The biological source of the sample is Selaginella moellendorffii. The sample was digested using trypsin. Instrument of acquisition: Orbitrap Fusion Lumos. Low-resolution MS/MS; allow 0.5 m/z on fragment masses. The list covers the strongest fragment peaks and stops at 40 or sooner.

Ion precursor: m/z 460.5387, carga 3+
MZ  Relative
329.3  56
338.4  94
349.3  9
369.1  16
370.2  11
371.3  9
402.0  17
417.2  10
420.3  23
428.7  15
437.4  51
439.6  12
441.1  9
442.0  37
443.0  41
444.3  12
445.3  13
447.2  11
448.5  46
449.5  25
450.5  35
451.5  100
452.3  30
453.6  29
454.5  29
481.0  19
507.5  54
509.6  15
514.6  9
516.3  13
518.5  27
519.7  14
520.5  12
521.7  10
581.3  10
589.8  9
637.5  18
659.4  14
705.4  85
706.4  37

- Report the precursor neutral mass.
  1378.594 Da. Working: subtract the proton mass 1.00728 from the m/z, then multiply by 3.

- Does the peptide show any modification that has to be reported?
  Yes. What should be reported: oxidation on M2.

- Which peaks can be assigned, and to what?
  * 349.3 = y3 +SSR
* 420.3 = y4 +A
* 507.5 = y5 +S
* 338.4 = y7++ +PA
* 705.4 = b6
* 402.0 = b7++ +P
* 437.4 = b8++ +A
* 481.0 = b9++ +S
* 706.4 = b6 isotope

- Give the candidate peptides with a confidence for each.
  HM(+15.99)FSGEPASASSR - 98%

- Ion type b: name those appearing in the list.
  b6, b7, b8 and b9.

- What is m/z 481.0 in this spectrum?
  The ion b9++ accounts for m/z 481.0: the first 9 residues (HMFSGEPAS), charge 2+.

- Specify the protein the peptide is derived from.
  V-type proton ATPase subunit F (SELMODRAFT_73696, D8QP39), residues 119 to 131.